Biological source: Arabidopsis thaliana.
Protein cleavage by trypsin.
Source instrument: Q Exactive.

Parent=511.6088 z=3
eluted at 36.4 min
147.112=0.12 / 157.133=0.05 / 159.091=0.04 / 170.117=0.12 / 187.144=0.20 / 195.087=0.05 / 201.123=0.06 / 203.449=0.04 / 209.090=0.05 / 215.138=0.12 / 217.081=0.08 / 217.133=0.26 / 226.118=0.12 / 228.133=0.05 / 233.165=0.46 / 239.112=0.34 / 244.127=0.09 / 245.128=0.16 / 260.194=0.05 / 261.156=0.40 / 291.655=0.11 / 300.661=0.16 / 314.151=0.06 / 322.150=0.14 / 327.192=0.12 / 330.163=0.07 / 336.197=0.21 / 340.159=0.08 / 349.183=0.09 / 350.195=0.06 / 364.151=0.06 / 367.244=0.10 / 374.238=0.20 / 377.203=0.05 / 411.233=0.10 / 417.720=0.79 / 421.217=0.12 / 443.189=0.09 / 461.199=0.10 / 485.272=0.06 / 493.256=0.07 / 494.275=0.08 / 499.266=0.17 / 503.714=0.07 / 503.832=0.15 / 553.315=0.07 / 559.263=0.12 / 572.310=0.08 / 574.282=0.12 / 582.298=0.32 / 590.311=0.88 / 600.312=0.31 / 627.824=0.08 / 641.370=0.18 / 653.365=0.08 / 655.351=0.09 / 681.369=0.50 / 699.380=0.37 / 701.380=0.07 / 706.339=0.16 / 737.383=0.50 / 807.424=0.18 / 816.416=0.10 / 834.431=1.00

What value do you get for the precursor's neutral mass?
Neutral mass: 1531.805 Da; formula: (m/z − 1.00728) × 3.

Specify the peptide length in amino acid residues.
Its length is 13 residues.

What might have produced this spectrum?
1) FITHTVPFSEINK (very strong, 99%)

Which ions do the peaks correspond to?
147.112: y1; 374.238: y3; 590.311: y5; 737.383: y6; 834.431: y7; 417.720: y7(2+); 261.156: b2; 499.266: b4; 600.312: b5; 300.661: b5(2+); 699.380: b6; 350.195: b6(2+); 244.127: y2-NH3; 485.272: y4-H2O; 572.310: y5-H2O; 816.416: y7-H2O; 582.298: b5-H2O; 291.655: b5-H2O(2+); 681.369: b6-H2O; 627.824: b11-H2O(2+); 233.165: a2; 187.144: internal IT-CO; 201.123: internal TV; 215.138: internal IT; 217.081: internal SE; 217.133: internal PF-CO; 228.133: internal IN; 239.112: internal TH; 245.128: internal PF; 322.150: internal THT-H2O; 330.163: internal SEI; 340.159: internal THT; 364.151: internal FSE; 461.199: internal PFSE; 574.282: internal PFSEI

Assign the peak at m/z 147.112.
The signal at m/z 147.112 corresponds to y1, namely the last residue (K), charge 1+.

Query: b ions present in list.
b2, b4, b5 and b6.

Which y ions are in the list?
y1, y3, y5, y6 and y7.